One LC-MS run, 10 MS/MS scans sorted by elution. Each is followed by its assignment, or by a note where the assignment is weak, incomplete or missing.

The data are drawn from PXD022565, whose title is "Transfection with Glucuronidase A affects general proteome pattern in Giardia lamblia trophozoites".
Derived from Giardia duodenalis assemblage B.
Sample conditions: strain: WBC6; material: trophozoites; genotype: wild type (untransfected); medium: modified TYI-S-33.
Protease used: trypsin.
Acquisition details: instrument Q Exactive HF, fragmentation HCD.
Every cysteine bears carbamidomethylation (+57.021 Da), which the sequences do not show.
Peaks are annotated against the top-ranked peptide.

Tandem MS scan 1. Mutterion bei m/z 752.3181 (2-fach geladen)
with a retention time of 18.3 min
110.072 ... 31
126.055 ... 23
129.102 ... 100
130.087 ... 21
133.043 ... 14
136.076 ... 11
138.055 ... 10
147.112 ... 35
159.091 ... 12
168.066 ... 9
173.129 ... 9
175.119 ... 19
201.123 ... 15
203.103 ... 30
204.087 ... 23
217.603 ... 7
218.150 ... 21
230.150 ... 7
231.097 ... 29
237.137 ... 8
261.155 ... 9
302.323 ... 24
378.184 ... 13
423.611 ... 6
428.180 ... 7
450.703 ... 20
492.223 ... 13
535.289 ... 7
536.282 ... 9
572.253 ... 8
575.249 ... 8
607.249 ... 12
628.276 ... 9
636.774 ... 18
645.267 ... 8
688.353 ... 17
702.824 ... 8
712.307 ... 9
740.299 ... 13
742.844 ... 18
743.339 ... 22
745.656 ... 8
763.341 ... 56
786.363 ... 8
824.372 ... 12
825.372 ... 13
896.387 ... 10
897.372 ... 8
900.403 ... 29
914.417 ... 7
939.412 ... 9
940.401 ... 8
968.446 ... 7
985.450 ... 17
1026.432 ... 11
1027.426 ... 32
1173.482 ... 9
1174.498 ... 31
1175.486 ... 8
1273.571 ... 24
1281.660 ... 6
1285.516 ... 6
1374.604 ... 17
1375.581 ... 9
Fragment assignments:
* 110.072 = immonium H
* 129.102 = y(1)-H2O
* 130.087 = y(1)-NH3
* 133.043 = immonium C(cam)
* 147.112 = y(1)
* 159.091 = immonium W
* 201.123 = y(2)-NH3
* 203.103 = a(2)
* 218.150 = y(2)
* 231.097 = b(2)
* 378.184 = y(3)
* 450.703 = y(8)²⁺
* 492.223 = y(4)
* 572.253 = y(10)²⁺
* 607.249 = y(5)
* 636.774 = y(11)²⁺
* 712.307 = a(6)
* 740.299 = b(6)
* 763.341 = y(7)
* 896.387 = b(8)
* 900.403 = y(8)
Peptide call: TEEGWHGVDNCAK as its M+1 isotope (confidence 99%)
Chemical formula: C62H91N19O23S
Bond coverage: 9 of 12

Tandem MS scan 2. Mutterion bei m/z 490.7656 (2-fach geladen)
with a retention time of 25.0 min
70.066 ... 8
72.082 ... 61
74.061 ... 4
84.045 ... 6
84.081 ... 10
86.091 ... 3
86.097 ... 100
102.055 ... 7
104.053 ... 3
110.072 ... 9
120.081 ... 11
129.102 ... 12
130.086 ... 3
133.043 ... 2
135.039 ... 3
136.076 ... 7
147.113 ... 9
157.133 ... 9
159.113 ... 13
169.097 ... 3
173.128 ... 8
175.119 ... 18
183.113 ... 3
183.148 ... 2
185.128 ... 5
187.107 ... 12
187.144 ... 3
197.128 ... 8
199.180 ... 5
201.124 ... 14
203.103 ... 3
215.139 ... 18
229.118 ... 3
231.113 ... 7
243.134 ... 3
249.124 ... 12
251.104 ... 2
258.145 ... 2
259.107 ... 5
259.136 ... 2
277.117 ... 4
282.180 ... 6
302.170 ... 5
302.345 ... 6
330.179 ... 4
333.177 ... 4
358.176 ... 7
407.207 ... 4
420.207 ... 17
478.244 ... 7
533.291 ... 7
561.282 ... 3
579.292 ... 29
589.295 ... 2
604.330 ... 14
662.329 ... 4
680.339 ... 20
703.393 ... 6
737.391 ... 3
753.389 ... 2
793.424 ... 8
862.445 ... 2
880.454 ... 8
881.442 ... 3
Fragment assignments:
* 72.082 = immonium V
* 84.045 = immonium E-H2O
* 84.081 = immonium K-NH3
* 86.097 = immonium L/I
* 102.055 = a(1)
* 120.081 = immonium F
* 129.102 = y(1)-H2O
* 130.086 = y(1)-NH3
* 147.113 = y(1)
* 157.133 = internal-AI-CO
* 173.128 = internal-IS-CO
* 183.113 = internal-IS-H2O
* 185.128 = internal-AI
* 201.124 = internal-IS
* 249.124 = a(2)
* 258.145 = y(2)-H2O
* 259.107 = b(2)-H2O
* 277.117 = b(2)
* 333.177 = y(3)
* 358.176 = b(3)-H2O
* 420.207 = y(4)
* 533.291 = y(5)
* 604.330 = y(6)
* 703.393 = y(7)
Peptide call: EFVAISGEK as its M+1 isotope (confidence 90%)
Chemical formula: C44H70N10O15
Bond coverage: 6 of 8

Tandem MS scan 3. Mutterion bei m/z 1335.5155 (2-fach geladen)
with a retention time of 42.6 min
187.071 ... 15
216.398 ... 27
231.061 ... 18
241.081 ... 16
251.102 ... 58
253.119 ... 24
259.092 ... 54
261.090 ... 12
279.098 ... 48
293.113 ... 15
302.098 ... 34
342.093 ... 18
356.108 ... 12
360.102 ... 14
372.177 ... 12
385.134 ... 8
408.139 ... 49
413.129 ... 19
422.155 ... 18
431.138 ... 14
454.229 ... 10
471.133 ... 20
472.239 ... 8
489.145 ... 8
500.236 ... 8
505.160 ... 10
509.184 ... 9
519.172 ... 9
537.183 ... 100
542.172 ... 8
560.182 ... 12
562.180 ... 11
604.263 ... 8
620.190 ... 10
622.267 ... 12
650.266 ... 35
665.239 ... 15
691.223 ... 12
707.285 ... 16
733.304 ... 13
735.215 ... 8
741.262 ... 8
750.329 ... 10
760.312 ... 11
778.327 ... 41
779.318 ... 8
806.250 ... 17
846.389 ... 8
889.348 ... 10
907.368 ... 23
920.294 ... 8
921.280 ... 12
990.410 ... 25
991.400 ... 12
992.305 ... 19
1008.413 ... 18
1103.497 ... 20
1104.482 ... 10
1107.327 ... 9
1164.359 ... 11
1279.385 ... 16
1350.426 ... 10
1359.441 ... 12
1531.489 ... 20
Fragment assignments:
* 187.071 = internal-GE
* 231.061 = internal-DD
* 241.081 = internal-EE-H2O
* 251.102 = a(2)
* 253.119 = y(2)
* 259.092 = internal-EE
* 261.090 = b(2)-H2O
* 279.098 = b(2)
* 293.113 = internal-YE
* 302.098 = internal-DGE
* 342.093 = internal-EDD-H2O
* 360.102 = internal-EDD
* 372.177 = internal-EEI
* 408.139 = b(3)
* 422.155 = internal-YEE
* 431.138 = internal-EGED
* 489.145 = internal-EEDD
* 509.184 = a(4)
* 519.172 = b(4)-H2O
* 537.183 = b(4)
* 650.266 = b(5)
* 707.285 = b(6)
* 741.262 = y(6)
* 750.329 = a(7)
* 760.312 = b(7)-H2O
* 778.327 = b(7)
* 889.348 = b(8)-H2O
* 907.368 = b(8)
* 990.410 = b(9)-H2O
* 1008.413 = b(9)
* 1103.497 = b(10)-H2O
Peptide call: DYEEIGAETLGDGEGEDM[Oxidation]EEDDAY as its M+2 isotope (confidence 90%)
Chemical formula: C108H154N24O53S
Bond coverage: 10 of 23

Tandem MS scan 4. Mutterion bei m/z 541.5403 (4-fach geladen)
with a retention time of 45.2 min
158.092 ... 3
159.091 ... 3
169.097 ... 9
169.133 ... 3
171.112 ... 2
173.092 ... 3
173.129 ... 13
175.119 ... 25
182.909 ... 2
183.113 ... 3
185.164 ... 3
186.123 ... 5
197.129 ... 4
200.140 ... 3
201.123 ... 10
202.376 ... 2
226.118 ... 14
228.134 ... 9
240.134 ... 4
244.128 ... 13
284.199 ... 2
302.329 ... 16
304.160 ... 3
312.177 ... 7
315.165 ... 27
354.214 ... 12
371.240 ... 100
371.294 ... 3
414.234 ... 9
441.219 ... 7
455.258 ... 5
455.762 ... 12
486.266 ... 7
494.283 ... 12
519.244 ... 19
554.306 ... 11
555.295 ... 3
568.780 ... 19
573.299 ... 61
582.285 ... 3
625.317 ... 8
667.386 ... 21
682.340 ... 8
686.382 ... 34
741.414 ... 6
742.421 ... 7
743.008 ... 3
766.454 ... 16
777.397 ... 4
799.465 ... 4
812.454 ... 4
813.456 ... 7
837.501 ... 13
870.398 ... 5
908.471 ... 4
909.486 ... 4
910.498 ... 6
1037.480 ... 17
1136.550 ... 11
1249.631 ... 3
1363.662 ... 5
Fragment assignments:
* 158.092 = y(1)-NH3
* 169.133 = internal-PV-CO
* 173.129 = a(2)
* 175.119 = y(1)
* 183.113 = b(2)-H2O
* 186.123 = y(3)²⁺
* 197.129 = internal-PV
* 200.140 = internal-LN-CO
* 201.123 = b(2)
* 228.134 = internal-LN
* 354.214 = y(3)-NH3
* 371.240 = y(3)
* 486.266 = y(4)
* 494.283 = b(4)
* 519.244 = b(9)²⁺
* 568.780 = b(10)²⁺
* 573.299 = y(5)
* 625.317 = b(11)²⁺
* 682.340 = b(12)²⁺
* 686.382 = y(6)
* 777.397 = b(7)
* 799.465 = y(7)
* 1037.480 = b(9)
* 1136.550 = b(10)
* 1249.631 = b(11)
* 1363.662 = b(12)
Peptide call: SLHRPGEMEVLNILSDPVR as its M+1 isotope (confidence 99%)
Chemical formula: C93H156N28O29S
Bond coverage: 12 of 18

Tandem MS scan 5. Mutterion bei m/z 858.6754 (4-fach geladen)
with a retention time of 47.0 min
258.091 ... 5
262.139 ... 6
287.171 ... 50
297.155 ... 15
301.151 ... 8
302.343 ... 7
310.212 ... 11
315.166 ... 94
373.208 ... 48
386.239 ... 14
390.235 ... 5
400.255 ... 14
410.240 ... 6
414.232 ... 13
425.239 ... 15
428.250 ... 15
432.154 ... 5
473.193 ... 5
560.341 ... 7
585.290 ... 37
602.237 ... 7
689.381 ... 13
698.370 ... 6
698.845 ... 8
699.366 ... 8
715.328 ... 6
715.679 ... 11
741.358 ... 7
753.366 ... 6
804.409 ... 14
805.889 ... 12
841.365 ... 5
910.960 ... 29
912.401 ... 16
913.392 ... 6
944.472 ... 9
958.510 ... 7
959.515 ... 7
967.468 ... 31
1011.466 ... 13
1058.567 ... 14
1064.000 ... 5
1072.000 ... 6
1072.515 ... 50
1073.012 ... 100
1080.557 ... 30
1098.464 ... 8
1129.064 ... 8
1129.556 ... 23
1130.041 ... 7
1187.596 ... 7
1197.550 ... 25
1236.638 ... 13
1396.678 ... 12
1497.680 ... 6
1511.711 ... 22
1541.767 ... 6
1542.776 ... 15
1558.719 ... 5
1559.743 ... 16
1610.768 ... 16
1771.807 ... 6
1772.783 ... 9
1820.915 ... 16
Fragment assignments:
* 262.139 = y(2)
* 287.171 = a(3)
* 297.155 = b(3)-H2O
* 301.151 = internal-SNV
* 310.212 = internal-VPI
* 315.166 = b(3)
* 373.208 = y(3)-NH3
* 386.239 = a(4)
* 390.235 = y(3)
* 414.232 = b(4)
* 425.239 = internal-PIVD
* 428.250 = internal-EGLK
* 432.154 = internal-VDCG
* 560.341 = y(5)
* 689.381 = y(6)
* 698.845 = y(12)²⁺
* 804.409 = y(7)
* 805.889 = b(15)²⁺
* 910.960 = b(17)²⁺
* 944.472 = y(26)³⁺
* 967.468 = y(8)
* 1080.557 = y(9)
* 1236.638 = y(11)
* 1396.678 = y(12)
* 1511.711 = b(14)
* 1610.768 = b(15)
* 1820.915 = b(17)
Peptide call: ISNVWVAGNHSNTMVPIVDCGVIYDEGLKDK as its M+1 isotope (confidence 90%)
Chemical formula: C150H236N40O48S2
Bond coverage: 15 of 30

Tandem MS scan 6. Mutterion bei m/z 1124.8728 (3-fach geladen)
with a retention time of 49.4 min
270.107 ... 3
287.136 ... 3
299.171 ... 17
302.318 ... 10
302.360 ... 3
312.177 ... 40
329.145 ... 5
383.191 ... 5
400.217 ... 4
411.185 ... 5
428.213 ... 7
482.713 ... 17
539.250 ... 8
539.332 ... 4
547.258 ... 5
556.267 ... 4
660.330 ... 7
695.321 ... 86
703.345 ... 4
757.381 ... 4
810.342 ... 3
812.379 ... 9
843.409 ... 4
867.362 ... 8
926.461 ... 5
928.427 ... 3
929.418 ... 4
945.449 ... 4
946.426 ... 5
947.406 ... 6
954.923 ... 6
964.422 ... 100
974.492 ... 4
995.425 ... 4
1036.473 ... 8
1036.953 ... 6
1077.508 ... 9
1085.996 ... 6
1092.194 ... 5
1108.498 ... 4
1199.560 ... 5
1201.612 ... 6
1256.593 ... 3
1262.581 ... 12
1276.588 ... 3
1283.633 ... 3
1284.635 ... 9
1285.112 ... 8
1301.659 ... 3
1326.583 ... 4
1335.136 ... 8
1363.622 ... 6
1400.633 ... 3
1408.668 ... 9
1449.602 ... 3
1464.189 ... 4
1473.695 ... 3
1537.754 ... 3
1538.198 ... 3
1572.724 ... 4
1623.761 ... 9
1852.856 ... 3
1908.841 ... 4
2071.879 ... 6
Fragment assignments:
* 270.107 = internal-PGD
* 287.136 = internal-TGQ
* 299.171 = b(3)
* 312.177 = y(2)
* 329.145 = internal-AEQ
* 383.191 = internal-IPGD
* 400.217 = a(4)
* 411.185 = b(4)-NH3
* 428.213 = b(4)
* 482.713 = y(9)²⁺
* 539.250 = y(10)²⁺
* 556.267 = b(5)
* 660.330 = internal-PYTGQI
* 695.321 = y(6)
* 703.345 = b(6)
* 810.342 = y(7)
* 812.379 = y(15)²⁺
* 843.409 = b(8)-H2O
* 867.362 = y(8)
* 946.426 = y(9)-H2O
* 947.406 = y(9)-NH3
* 954.923 = y(19)²⁺
* 964.422 = y(9)
* 974.492 = b(9)
* 1036.473 = y(20)²⁺
* 1077.508 = y(10)
* 1085.996 = y(21)²⁺
* 1199.560 = y(23)²⁺
* 1201.612 = b(11)
* 1262.581 = y(12)
* 1284.635 = y(25)²⁺
* 1335.136 = y(26)²⁺
* 1363.622 = y(13)
* 1408.668 = y(27)²⁺
* 1464.189 = y(28)-NH3²⁺
* 1572.724 = y(30)²⁺
* 1623.761 = y(15)
* 1908.841 = y(19)
Peptide call: LNAEQFTGLNLVYGGGNPYTGQIPGDPNGDHR as its M+1 isotope (confidence 99%)
Chemical formula: C147H219N43O49
Bond coverage: 19 of 31

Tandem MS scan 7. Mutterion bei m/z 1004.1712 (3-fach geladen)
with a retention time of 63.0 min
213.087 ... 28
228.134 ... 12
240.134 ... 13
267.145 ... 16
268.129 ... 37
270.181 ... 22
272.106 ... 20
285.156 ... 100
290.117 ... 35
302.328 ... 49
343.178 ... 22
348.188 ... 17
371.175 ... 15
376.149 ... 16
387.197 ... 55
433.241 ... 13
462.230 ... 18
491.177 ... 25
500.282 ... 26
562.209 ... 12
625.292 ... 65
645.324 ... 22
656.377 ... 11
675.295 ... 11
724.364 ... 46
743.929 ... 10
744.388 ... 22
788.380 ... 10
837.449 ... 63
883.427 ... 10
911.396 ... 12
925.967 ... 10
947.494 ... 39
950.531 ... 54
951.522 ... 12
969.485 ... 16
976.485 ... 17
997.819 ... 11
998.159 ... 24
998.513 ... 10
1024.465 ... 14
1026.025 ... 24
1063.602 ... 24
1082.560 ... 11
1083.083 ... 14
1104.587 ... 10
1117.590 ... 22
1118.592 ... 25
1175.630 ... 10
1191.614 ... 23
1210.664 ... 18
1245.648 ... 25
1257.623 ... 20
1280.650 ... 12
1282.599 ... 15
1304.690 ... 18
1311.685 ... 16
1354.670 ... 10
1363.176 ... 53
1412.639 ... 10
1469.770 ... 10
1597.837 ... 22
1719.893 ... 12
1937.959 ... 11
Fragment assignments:
* 272.106 = b(3)-H2O
* 290.117 = b(3)
* 348.188 = y(4)
* 371.175 = b(4)-H2O
* 462.230 = y(5)
* 625.292 = y(6)
* 656.377 = y(12)²⁺
* 724.364 = y(7)
* 837.449 = y(8)
* 950.531 = y(9)
* 997.819 = precursor-H2O³⁺
* 998.159 = precursor-NH3³⁺
* 1063.602 = y(10)
* 1210.664 = y(11)
* 1412.639 = b(13)
* 1597.837 = y(15)
Peptide call: MGTVGDLEEVHMIQGTTFLILVYNGGSK as its M+1 isotope (confidence 80%); MGTVGDLEEVHMIQ[Deamidated]GTTFLILVYNGGSK (confidence 10%)
The 1 Da shift has two readings: isotope or deamidation.

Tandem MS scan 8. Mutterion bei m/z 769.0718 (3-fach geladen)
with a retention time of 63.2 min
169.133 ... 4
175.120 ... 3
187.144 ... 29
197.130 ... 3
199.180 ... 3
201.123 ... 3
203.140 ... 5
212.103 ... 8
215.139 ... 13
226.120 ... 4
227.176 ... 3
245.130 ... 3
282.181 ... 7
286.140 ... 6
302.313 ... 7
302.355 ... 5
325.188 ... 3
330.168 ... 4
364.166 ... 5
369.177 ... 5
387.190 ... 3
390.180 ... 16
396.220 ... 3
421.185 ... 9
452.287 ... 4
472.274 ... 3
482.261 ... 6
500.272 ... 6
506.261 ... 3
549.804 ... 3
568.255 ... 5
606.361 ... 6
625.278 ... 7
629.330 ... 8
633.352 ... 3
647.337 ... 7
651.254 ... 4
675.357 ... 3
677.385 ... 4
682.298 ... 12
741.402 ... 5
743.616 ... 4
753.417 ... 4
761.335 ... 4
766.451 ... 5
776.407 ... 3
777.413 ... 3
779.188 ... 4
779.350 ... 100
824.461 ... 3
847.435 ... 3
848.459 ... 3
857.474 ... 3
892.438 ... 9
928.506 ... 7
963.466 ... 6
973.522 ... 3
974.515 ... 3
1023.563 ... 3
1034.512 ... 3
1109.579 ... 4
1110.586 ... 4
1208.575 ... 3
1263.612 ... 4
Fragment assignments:
* 187.144 = a(2)
* 197.130 = b(2)-H2O
* 212.103 = internal-PGG
* 215.139 = b(2)
* 245.130 = internal-FP
* 282.181 = internal-PLA
* 286.140 = internal-LDG
* 325.188 = internal-IPGG
* 330.168 = b(3)
* 364.166 = y(3)
* 369.177 = b(4)-H2O
* 387.190 = b(4)
* 390.180 = y(8)²⁺
* 421.185 = y(4)
* 452.287 = internal-PLAIG
* 472.274 = a(5)
* 482.261 = b(5)-H2O
* 500.272 = b(5)
* 568.255 = y(5)
* 625.278 = y(6)
* 629.330 = b(6)-H2O
* 647.337 = b(6)
* 682.298 = y(7)
* 779.350 = y(8)
* 857.474 = b(8)
* 892.438 = y(9)
* 928.506 = b(9)
* 963.466 = y(10)
* 1034.512 = y(11)
* 1263.612 = y(14)
Peptide call: TLDGLFPLAIGATAAIPGGFGCGK as its M+1 isotope (confidence 99%)
Chemical formula: C105H166N26O30S
Bond coverage: 17 of 23

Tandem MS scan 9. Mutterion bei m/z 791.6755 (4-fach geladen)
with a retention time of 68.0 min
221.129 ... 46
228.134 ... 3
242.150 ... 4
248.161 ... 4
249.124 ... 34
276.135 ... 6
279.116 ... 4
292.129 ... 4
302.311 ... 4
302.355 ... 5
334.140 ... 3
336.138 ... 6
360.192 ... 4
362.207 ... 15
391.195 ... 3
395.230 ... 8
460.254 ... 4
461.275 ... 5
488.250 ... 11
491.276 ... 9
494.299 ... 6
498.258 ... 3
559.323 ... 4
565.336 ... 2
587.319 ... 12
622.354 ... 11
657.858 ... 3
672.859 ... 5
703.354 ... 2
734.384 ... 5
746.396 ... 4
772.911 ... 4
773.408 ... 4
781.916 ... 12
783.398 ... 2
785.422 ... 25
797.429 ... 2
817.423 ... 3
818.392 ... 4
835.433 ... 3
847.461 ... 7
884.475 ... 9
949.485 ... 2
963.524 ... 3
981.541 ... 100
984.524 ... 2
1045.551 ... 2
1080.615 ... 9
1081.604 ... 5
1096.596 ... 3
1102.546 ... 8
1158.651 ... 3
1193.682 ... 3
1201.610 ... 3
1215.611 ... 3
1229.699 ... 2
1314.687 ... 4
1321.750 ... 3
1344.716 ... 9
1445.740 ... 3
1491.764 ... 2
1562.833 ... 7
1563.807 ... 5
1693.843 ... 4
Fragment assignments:
* 221.129 = a(2)
* 228.134 = internal-GAV
* 242.150 = internal-GAL
* 248.161 = y(2)
* 249.124 = b(2)
* 276.135 = internal-FGA
* 279.116 = internal-MF
* 292.129 = internal-YGA
* 334.140 = internal-ADF
* 336.138 = internal-MFG
* 360.192 = internal-PVY
* 362.207 = b(3)
* 391.195 = internal-VYGA
* 395.230 = y(3)
* 461.275 = b(4)
* 488.250 = internal-PVYGA
* 491.276 = y(9)²⁺
* 494.299 = y(4)
* 498.258 = internal-PTIAD
* 565.336 = y(5)
* 587.319 = internal-PVYGAV
* 622.354 = y(6)
* 672.859 = b(12)²⁺
* 746.396 = b(13)²⁺
* 772.911 = b(14)-H2O²⁺
* 773.408 = b(14)-NH3²⁺
* 781.916 = b(14)²⁺
* 785.422 = y(7)
* 847.461 = b(7)
* 884.475 = y(8)
* 949.485 = b(17)²⁺
* 963.524 = y(9)-H2O
* 981.541 = y(9)
* 1045.551 = b(9)
* 1080.615 = y(10)
* 1158.651 = b(10)
* 1193.682 = y(11)
* 1229.699 = b(11)
* 1321.750 = y(13)
* 1344.716 = b(12)
* 1491.764 = b(13)
* 1562.833 = b(14)
* 1693.843 = b(15)
Peptide call: TFLVTERPTIADFAMFGALVPVYGAVFTK as its M+2 isotope (confidence 99%)
Chemical formula: C151H229N33O39S
Bond coverage: 23 of 28

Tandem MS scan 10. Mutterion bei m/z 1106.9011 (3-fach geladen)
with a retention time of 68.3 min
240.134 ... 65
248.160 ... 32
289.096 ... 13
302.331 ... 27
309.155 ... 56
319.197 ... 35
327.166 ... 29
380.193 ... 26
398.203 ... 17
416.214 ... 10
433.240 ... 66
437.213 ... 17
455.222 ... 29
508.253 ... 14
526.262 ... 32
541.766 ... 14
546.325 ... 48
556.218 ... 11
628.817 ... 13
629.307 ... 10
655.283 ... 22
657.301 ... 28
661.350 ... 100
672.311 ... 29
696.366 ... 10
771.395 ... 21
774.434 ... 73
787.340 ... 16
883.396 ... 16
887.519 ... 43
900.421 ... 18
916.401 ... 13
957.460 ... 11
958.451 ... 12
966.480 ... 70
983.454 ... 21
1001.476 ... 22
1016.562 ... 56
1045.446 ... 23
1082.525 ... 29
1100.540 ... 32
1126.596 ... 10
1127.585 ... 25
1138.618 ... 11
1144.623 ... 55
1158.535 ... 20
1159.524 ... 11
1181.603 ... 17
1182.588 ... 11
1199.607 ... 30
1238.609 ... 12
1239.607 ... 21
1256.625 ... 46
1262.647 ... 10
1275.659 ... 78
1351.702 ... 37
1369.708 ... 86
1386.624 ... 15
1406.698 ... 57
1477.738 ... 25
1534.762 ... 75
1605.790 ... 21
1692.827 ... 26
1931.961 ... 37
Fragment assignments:
* 248.160 = y(2)
* 289.096 = b(3)
* 319.197 = y(3)
* 416.214 = y(4)-NH3
* 433.240 = y(4)
* 546.325 = y(5)
* 556.218 = b(6)-NH3
* 655.283 = b(7)-NH3
* 661.350 = y(6)
* 672.311 = b(7)
* 774.434 = y(7)
* 787.340 = b(8)
* 883.396 = b(9)-NH3
* 887.519 = y(8)
* 900.421 = b(9)
* 983.454 = b(10)-H2O
* 1001.476 = b(10)
* 1016.562 = y(9)
* 1082.525 = b(11)-H2O
* 1100.540 = b(11)
* 1127.585 = y(10)-NH3
* 1144.623 = y(10)
* 1181.603 = b(12)-H2O
* 1182.588 = b(12)-NH3
* 1199.607 = b(12)
* 1238.609 = b(13)-H2O
* 1239.607 = b(13)-NH3
* 1256.625 = b(13)
* 1275.659 = y(11)
* 1351.702 = b(14)-H2O
* 1369.708 = b(14)
* 1406.698 = y(12)
* 1477.738 = y(13)
* 1534.762 = y(14)
* 1605.790 = y(15)
* 1692.827 = y(16)
Peptide call: ACGLGNVDLTVVGIP[Oxidation]AASAGAMMQEIIDLNATK as its M+2 isotope (confidence 90%)
Chemical formula: C140H238N38O48S3
Bond coverage: 24 of 32